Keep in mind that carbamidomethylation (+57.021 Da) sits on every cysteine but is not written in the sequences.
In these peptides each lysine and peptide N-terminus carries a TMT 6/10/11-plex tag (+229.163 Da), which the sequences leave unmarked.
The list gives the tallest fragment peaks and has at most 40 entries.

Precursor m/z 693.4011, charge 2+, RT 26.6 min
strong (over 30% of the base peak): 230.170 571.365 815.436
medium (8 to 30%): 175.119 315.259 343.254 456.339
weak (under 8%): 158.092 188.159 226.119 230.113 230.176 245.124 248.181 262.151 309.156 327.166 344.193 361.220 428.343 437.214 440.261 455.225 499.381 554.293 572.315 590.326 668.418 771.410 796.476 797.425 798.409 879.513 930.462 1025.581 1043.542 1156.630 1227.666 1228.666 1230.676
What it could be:
1) LIDPQTQVSR | high, 99%
Modifications: only the fixed ones; Monoisotopic mass: 1384.7877 Da; Mass error: -0.1 ppm; Explained intensity: 90%; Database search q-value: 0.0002; Protein: DCC-interacting protein 13-beta (Appl2, B4F779); Organism: Rattus norvegicus; Order not shown by the fragments: T6-Q7
Ion assignments:
158.09  y1-NH3
175.12  y1
226.12  internal PQ
230.11  internal QT
230.17  intact tag
245.12  y2-NH3
262.15  y2
309.16  internal PQT-H2O
315.26  a1
327.17  internal PQT
343.25  b1
344.19  y3-NH3
361.22  y3
428.34  a2
455.23  internal PQTQ
456.34  b2
554.29  internal PQTQV
571.37  b3
572.32  y5-H2O
590.33  y5
668.42  b4
796.48  b5
797.43  y7-H2O
798.41  y7-NH3
815.44  y7
879.51  b6-H2O
930.46  y8
1025.58  b7
1043.54  y9

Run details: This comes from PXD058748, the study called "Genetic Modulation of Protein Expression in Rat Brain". This one is from Rattus norvegicus. The sample: material: whole brain. Cleavage enzyme: trypsin. Data were collected with HCD fragmentation on Orbitrap Fusion.